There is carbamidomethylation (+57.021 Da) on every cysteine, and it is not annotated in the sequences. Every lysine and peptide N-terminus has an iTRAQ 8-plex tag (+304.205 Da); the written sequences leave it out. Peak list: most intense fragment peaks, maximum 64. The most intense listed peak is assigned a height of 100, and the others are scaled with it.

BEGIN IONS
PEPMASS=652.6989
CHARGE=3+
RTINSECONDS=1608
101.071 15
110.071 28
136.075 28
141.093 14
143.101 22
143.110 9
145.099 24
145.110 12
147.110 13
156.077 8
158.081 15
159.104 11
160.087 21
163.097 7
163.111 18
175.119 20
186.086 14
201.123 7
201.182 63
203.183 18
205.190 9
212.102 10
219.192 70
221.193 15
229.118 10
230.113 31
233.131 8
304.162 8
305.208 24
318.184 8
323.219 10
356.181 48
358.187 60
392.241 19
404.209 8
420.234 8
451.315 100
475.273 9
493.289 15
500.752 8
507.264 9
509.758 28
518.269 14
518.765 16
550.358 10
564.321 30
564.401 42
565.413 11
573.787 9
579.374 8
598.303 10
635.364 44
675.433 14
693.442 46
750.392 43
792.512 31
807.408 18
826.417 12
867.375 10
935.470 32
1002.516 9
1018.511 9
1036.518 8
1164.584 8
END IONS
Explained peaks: y1 at 451.315; y3 at 693.442; b4 at 635.364; b5 at 750.392; y2 at 564.401; b7 at 935.470; y4 at 792.512; b3 at 564.321; b1 at 392.241; b6 at 807.408; imm. Q at 101.071; b2 at 493.289; y3-H2O at 675.433; b2-H2O at 475.273; b8-H2O at 1018.511; b8 at 1036.518; b9 at 1164.584
Sequence: STAADGQTQVEIK
Est. probability: 0.99
Intensity explained: 37%; Backbone bonds with an ion: 12 of 12; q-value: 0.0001

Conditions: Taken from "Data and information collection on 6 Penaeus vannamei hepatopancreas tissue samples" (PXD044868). Derived from Penaeus vannamei. Recorded for this sample: material: hepatopancreas; treatment: white spot syndrome virus infection; time: 12 h post infection. Protease: trypsin. The mass spectrometer used for acquisition was Q Exactive HF.